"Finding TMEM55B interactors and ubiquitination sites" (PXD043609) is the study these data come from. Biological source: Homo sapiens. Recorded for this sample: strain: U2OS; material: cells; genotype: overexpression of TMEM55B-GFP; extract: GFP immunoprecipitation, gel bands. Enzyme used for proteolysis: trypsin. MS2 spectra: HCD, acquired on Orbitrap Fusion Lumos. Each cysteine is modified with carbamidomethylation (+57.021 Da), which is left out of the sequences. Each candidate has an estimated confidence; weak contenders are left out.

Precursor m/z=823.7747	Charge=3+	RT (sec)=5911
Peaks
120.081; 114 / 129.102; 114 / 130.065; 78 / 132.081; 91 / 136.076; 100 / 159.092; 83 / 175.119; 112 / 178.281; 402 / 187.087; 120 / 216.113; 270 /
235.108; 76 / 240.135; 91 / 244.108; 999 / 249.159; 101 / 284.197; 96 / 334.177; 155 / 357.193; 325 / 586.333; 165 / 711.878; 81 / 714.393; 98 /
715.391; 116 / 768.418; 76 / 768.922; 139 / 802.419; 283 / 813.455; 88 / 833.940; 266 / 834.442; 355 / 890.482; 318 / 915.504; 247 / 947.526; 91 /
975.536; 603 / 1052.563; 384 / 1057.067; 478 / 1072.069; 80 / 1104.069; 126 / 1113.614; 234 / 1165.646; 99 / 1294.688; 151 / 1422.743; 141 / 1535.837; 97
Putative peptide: GWLYGLLMLQELHLSQNAINR
Confidence in the match: confident
Runners-up: n/a
Formula: C112H177N31O30S; Theoretical neutral mass: 2468.2998 Da; Mass error: +1.0 ppm; Bonds covered: 14 of 20; From protein: Leucine-rich repeats and immunoglobulin-like domains protein 3 (LRIG3, Q6UXM1); Taxon: Homo sapiens
Identified fragments:
175.12  y1+
715.39  y6+
802.42  y7+
915.50  y8+
1052.56  y9+
1165.65  y10+
1294.69  y11+
1422.74  y12+
711.88  y12++
1535.84  y13+
768.42  y13++
833.94  y14++
890.48  y15++
975.54  y17++
1057.07  y18++
1113.61  y19++
244.11  b2+
357.19  b3+
216.11  a2+
284.20  int GLL
334.18  int LYG
136.08  imm(Y)
159.09  imm(W)
768.92  y13++ iso1
834.44  y14++ iso1